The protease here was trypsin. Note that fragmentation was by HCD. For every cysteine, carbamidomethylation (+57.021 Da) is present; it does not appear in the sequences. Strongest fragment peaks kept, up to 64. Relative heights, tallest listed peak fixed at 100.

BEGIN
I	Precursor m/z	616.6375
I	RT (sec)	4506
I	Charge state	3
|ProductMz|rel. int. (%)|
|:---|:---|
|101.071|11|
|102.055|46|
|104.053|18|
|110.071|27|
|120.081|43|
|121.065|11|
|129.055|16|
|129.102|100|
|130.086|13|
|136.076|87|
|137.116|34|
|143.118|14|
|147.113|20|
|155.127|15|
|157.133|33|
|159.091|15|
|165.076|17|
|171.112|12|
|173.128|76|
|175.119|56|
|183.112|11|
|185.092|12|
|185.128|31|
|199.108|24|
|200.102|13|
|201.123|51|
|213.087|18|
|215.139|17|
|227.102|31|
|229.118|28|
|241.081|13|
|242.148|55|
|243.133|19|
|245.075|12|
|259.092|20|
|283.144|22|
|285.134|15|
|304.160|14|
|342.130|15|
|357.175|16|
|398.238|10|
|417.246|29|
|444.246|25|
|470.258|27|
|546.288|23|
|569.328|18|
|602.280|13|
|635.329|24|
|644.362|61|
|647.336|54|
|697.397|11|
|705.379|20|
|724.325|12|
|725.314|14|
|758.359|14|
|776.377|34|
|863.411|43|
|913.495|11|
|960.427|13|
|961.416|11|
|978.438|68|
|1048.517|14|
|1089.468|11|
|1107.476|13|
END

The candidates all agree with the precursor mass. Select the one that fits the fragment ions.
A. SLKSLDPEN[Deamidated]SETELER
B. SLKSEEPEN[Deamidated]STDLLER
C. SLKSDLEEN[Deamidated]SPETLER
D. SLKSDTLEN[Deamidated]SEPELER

Option A: SLKSLDPEN[Deamidated]SETELER. Compare the matched b and y ions: 11 for A, 5 for B, 6 for C and 5 for D.

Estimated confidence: confident
Matched peaks:
175.119 → y1+
304.160 → y2+
417.246 → y3+
546.288 → y4+
647.336 → y5+
776.377 → y6+
863.411 → y7+
978.438 → y8+
1107.476 → y9+
201.123 → b2+
644.362 → b6+
960.427 → y8-H2O+
961.416 → y8-NH3+
1089.468 → y9-H2O+
183.112 → b2-H2O+
398.238 → b4-H2O+
173.128 → a2+
342.130 → internal-DPE
444.246 → internal-KSLD
102.055 → immonium E